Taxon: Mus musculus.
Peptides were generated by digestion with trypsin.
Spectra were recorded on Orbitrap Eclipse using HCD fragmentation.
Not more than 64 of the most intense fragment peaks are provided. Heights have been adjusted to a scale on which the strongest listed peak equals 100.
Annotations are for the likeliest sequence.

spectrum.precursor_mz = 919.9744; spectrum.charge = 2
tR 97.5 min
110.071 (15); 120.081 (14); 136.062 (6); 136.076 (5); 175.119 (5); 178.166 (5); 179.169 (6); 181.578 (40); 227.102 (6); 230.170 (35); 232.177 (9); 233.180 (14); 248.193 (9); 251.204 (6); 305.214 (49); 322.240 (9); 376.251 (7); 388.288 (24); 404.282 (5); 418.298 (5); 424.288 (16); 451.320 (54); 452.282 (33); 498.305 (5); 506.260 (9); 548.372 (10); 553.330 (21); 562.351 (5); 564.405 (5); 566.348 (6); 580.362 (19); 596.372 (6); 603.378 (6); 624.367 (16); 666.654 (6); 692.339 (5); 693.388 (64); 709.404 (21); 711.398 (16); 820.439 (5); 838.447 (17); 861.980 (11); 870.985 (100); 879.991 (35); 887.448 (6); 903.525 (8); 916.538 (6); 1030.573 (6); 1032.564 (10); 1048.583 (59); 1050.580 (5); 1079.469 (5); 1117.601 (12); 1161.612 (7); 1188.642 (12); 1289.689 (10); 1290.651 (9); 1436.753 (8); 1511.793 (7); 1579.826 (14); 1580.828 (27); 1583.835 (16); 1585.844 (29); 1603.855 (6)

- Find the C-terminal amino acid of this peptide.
  Lysine, i.e. K.

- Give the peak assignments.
  prec-H3PO4++ 870.985 | b4-H3PO4 693.388 | y6 1048.583 | y1 451.320 | whole tag 305.214 | b1 452.282 | y3 709.404 | b2 553.330 | y2 580.362 | y4 838.447 | b3 624.367 | a1 424.288 | immonium F 120.081 | y8-H3PO4 1188.642 | y7-H3PO4 1117.601 | y9-H3PO4 1289.689 | b7-H3PO4 1032.564 | b9-H3PO4 1290.651 | b6-H3PO4 903.525 | b8-H3PO4 1161.612 | y6-H2O 1030.573 | a3 596.372 | y4-H2O 820.439 | y2-H2O 562.351

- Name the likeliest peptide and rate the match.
  [+304.2071]-FTAS[+79.9663]PLEEEK[+304.2071] (prob. 0.99)

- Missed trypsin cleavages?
  Zero.

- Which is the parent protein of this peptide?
  Biliverdin reductase A (Blvra, Q9CY64), residues 151 to 160.

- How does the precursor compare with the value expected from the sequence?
  theoretical_mz=919.9753; error=-0.9 ppm.